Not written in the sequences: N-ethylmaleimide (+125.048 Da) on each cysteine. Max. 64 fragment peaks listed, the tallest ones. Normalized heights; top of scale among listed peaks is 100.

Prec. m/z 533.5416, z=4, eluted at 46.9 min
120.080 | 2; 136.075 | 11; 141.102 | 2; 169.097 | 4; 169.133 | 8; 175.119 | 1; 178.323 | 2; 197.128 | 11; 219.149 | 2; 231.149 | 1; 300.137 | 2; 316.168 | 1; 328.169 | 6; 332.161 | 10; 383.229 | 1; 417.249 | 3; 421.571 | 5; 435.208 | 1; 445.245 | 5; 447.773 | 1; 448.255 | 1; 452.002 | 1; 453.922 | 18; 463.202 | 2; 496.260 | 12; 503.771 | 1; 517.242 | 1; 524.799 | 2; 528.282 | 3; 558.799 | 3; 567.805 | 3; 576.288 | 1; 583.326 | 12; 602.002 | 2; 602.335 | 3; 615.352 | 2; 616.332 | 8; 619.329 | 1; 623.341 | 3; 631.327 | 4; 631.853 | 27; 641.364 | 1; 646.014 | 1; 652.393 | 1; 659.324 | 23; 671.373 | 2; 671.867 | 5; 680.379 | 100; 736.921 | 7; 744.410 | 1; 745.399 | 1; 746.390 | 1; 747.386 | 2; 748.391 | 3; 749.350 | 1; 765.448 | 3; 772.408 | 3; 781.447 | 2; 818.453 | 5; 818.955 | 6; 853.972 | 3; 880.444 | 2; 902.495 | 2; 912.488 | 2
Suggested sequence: PVMPAYLPPPRPAENTRPK
ID confidence: very high, 99%
Mods: none; Formula: C97H155N27O25S; Error: -1.6 ppm; Explained intensity: 83%; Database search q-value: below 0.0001; Order taken from the database: P1-V2, P10-R11, P12-E14, N15-K19
Ions assigned:
- 136.08: Imm-Y
- 141.10: int PA-CO
- 169.10: int PA
- 169.13: a2
- 197.13: b2
- 300.14: int MPA
- 328.17: b3
- 332.16: int PAY
- 421.57: y11+++
- 445.25: int PAYL
- 453.92: y12+++
- 463.20: int MPAY
- 496.26: b5
- 583.33: y10++
- 602.00: y16+++
- 602.34: y16+++ M+1
- 615.35: y5
- 623.34: y11-NH3++
- 631.33: a6
- 631.85: y11++
- 659.32: b6
- 671.37: y12-H2O++
- 671.87: y12-NH3++
- 680.38: y12++
- 736.92: y13++
- 744.41: a7
- 772.41: b7
- 818.45: y14++
- 818.96: y14++ M+1
- 853.97: y15++
- 902.50: y16++
- 912.49: y8

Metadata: The study covers Yarrowia lipolytica and Rhodotorula toruloides. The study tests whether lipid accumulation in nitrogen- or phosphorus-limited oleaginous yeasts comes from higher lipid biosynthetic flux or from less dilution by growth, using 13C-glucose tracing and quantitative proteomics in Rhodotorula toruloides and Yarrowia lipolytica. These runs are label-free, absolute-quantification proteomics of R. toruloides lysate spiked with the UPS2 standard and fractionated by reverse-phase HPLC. Recorded for this sample: strain: IFO0880; material: cells; method: label-free data-dependent acquisition, Orbitrap Fusion Lumos. The proteins were cleaved with trypsin. For these spectra the fragmentation method was HCD.